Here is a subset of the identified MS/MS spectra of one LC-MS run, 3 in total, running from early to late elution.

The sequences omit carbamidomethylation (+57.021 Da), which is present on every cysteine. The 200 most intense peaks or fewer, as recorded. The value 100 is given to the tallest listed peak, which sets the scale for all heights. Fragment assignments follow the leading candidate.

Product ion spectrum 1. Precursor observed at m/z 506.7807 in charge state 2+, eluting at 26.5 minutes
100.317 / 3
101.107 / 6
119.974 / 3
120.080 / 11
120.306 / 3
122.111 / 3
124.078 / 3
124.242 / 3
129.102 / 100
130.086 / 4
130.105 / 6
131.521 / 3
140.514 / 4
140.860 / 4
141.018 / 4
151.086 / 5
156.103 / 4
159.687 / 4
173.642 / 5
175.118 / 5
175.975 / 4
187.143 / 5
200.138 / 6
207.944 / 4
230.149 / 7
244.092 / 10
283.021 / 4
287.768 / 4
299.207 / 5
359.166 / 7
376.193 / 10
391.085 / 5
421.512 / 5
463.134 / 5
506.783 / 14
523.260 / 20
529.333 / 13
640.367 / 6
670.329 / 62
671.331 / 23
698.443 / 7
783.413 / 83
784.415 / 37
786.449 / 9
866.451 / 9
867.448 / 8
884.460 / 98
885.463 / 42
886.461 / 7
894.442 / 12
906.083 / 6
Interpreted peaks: y1 (175.12), y3 (376.19), y4 (523.26), y5 (670.33), y6 (783.41), y7 (884.46), b2 (230.15), y3-NH3 (359.17), y7-H2O (866.45), a1 (101.11), precursor++ (506.78), immonium F (120.08), y5 iso1 (671.33), y6 iso1 (784.42), y7-H2O iso1 (867.45), y7 iso1 (885.46), y7 iso2 (886.46)
Call: KTIFFNSR [very strong, 99%]
Molecular formula: C47H73N13O12 | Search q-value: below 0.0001 | Order taken from the database: N6-S7

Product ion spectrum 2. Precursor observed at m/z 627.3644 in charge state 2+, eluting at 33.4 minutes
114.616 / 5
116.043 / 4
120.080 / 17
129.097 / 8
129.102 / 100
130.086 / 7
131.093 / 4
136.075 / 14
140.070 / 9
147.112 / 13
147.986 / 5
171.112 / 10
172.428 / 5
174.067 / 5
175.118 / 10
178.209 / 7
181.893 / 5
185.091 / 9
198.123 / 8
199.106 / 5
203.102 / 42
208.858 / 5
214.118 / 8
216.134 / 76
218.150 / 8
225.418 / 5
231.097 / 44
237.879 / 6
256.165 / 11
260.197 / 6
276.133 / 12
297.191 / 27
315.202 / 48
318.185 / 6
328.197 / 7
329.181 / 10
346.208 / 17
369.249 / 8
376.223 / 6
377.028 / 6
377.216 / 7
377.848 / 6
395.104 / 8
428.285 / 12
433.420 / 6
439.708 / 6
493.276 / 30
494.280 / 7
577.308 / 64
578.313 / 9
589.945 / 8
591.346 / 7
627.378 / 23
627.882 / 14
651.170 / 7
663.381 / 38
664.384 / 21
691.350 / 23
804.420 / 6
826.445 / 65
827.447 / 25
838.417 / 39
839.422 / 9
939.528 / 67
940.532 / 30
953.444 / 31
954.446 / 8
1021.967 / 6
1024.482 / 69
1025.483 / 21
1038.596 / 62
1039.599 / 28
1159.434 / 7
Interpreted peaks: y1 (147.11), y2 (218.15), y3 (346.21), y4 (493.28), y6 (663.38), y7 (826.45), y8 (939.53), y9 (1038.60), b2 (216.13), b3 (315.20), b4 (428.29), b5 (591.35), y1-H2O (129.10), y1-NH3 (130.09), y3-H2O (328.20), y3-NH3 (329.18), b2-H2O (198.12), b2-NH3 (199.11), b3-H2O (297.19), internal GI (171.11), internal FQ (276.13), internal VLY (376.22), immonium F (120.08), immonium Y (136.08), y4 iso1 (494.28), y6 iso1 (664.38), y7 iso1 (827.45), y8 iso1 (940.53), y9 iso1 (1039.60)
Call: SKVLYGIFQAK [very strong, 99%]
Molecular formula: C60H96N14O15 | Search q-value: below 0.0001 | Order taken from the database: S1-K2, G6-I7
Apparently also in the isolation window: TEADFNPGTFR (2+), giving y1 (175.12), b2 (231.10), y5 (577.31), y6 (691.35), y7 (838.42), y8 (953.44), y9 (1024.48)

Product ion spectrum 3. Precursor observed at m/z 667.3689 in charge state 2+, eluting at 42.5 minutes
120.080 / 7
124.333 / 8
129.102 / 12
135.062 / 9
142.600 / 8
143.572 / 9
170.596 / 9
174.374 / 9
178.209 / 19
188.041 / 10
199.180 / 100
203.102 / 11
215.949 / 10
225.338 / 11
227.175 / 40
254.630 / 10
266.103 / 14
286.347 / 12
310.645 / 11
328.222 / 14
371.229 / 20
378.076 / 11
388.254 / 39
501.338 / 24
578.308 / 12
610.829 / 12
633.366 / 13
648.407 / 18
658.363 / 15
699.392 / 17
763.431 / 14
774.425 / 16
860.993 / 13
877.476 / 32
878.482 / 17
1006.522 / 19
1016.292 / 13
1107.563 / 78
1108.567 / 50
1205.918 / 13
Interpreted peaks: y3 (388.25), y4 (501.34), y5 (648.41), y6 (763.43), y7 (877.48), y8 (1006.52), y9 (1107.56), y10++ (610.83), b2 (227.18), b3 (328.22), y1-H2O (129.10), y3-NH3 (371.23), a2 (199.18), precursor-H2O++ (658.36), immonium F (120.08), y7 iso1 (878.48), y9 iso1 (1108.57)
Call: ILTENDFIQLK [very strong, 99%]
Molecular formula: C61H100N14O19 | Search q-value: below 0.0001 | Order taken from the database: Q9-K11

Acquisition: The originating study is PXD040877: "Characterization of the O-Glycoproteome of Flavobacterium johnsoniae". The biological material was derived from Flavobacterium johnsoniae UW101. Cells fractionated into membrane, soluble and culture fluid; SDS-PAGE, 12 gel bands excised, in-gel trypsin digestion; label-free LC-MS/MS on Orbitrap Fusion Lumos. The sample: strain: UW101; extract: SDS-PAGE gel bands, trypsin digest. Digestion was done with trypsin. Instrument: Orbitrap Fusion Lumos.